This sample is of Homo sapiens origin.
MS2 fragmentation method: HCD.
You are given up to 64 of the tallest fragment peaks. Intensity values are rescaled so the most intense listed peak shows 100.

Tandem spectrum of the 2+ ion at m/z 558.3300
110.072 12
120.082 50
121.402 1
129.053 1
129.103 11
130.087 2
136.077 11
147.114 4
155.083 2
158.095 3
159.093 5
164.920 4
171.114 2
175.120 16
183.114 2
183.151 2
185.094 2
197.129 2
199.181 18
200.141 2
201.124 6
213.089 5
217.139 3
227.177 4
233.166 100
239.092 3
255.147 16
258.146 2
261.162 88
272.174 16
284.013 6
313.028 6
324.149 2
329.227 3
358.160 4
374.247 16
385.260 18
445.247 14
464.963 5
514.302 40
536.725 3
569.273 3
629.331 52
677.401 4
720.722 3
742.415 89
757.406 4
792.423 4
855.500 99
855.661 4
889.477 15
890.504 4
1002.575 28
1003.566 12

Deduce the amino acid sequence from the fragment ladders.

The 2+ precursor ion, m/z 558.3300, has neutral mass 1114.645 Da.

y series, read from the C-terminus, starting from water plus a proton (19.018):
y1 175.120: +156.102 = R
y2 272.174: +97.054 = P
y3 385.260: +113.086 = L/I
y4 514.302: +129.042 = E
y5 629.331: +115.029 = D
y6 742.415: +113.084 = L/I
y7 855.500: +113.085 = L/I
y8 1002.575: +147.075 = F
From the end of the y ladder to the whole peptide (MH+): 113.08 = L/I

b-ion ladder, read starting at the N-terminus, from a single proton (1.007):
b2 261.162: +260.155 = a gap (could be F + L/I, in either order)
b3 374.247: +113.085 = L/I

Matched to IFILDELPR, 1114.639 Da calc. Telling L from I takes more than these masses.

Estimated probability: 99%
Assignments: 120.082 [Imm-F] | 158.095 [y1-NH3] | 175.120 [y1] | 199.181 [int. IL-CO] | 227.177 [int. IL] | 233.166 [a2] | 255.147 [y2-NH3] | 261.162 [b2] | 272.174 [y2] | 374.247 [b3] | 385.260 [y3] | 514.302 [y4] | 629.331 [y5] | 742.415 [y6] | 855.500 [y7] | 1002.575 [y8]